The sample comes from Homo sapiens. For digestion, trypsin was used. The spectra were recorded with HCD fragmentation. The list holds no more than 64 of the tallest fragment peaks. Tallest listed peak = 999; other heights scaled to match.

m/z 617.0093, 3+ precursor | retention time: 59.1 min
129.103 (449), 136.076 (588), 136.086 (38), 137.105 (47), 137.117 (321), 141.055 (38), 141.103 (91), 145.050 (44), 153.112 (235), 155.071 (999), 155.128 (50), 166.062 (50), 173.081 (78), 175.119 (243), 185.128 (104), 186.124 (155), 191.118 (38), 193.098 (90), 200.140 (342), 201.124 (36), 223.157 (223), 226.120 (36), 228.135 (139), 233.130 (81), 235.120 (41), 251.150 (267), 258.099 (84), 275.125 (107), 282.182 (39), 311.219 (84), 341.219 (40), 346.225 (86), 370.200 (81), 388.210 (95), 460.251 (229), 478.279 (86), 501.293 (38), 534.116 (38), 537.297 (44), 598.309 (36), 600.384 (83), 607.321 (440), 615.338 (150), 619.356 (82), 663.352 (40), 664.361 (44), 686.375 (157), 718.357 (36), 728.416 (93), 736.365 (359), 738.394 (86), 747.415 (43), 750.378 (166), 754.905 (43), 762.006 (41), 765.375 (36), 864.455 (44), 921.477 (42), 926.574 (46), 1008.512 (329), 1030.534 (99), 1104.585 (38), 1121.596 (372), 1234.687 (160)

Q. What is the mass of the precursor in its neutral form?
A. 1848.006 Da. Working: subtract the proton mass 1.00728 from the m/z, then multiply by 3.

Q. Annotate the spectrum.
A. y1 at 175.119, y4 at 460.251, y5 at 607.321, y6 at 736.365, y7 at 864.455, y8 at 921.477, y9 at 1008.512, y10 at 1121.596, y11 at 1234.687, y12^2+ at 686.375, y13^2+ at 754.905, b2 at 228.135, b3 at 341.219, b4 at 478.279, b5 at 615.338, b6 at 728.416, y6-H2O at 718.357, b5-NH3 at 598.309, a2 at 200.140, LHH internal at 388.210, LLHH internal at 501.293

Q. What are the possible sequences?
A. NLLHHILSGKEFGVER
Probability: 0.99

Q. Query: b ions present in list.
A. b2, b3, b4, b5 and b6.

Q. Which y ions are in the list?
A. y1, y4, y5, y6, y7, y8, y9, y10, y11, y12 and y13.

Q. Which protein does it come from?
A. Phosphorylase b kinase regulatory subunit alpha, skeletal muscle isoform (PHKA1, P46020), residues 956 to 971; the same sequence is also encoded elsewhere (other genes: 1).

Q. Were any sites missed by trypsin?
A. Uncut after K10; total 1.